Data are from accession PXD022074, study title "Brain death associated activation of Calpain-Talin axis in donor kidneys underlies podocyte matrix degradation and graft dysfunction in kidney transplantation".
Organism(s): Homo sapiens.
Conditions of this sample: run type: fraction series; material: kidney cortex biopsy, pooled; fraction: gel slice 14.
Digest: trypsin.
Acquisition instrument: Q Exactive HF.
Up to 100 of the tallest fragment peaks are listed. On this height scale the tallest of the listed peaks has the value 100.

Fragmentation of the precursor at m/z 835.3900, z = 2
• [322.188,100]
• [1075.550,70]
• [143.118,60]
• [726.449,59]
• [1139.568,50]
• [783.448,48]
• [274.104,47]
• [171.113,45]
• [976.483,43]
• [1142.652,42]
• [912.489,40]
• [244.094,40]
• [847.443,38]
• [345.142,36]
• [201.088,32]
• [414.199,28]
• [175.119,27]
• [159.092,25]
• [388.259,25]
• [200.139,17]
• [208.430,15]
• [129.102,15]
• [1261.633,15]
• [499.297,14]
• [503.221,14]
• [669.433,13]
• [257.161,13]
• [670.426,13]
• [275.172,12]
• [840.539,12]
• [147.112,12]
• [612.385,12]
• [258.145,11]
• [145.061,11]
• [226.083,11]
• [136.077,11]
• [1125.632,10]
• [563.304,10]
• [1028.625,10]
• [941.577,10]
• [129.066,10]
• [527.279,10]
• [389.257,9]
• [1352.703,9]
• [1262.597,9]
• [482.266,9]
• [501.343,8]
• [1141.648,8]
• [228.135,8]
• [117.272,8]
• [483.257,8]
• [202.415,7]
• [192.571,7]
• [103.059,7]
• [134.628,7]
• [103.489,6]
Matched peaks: 175.119 = y1 +R, 563.304 = y5, 847.443 = y8 +GNL, 976.483 = y9 +E, 1139.568 = y10 +Y, 145.061 = b2 +SG, 274.104 = b3 +E, 345.142 = b4 +A, 499.297 = y5-CH4SO, 612.385 = y6-CH4SO, 783.448 = y8-CH4SO, 912.489 = y9-CH4SO, 1075.550 = y10-CH4SO, 1261.633 = y11-CH4SO, 414.199 = int. EGNL, 136.077 = Y immonium, 159.092 = W immonium
ID: SGEAWYEGNLGAM[Oxidation]LR
ID confidence: 99%
Mods: oxidation on M13; Error: +5.3 ppm; Cleavages seen: 8 of 14; From protein: Hydroxyproline dehydrogenase (PRODH2, Q9UF12); Position in protein: 123-137; Protein's organism: Homo sapiens; Precursor neutral mass: 1668.765 Da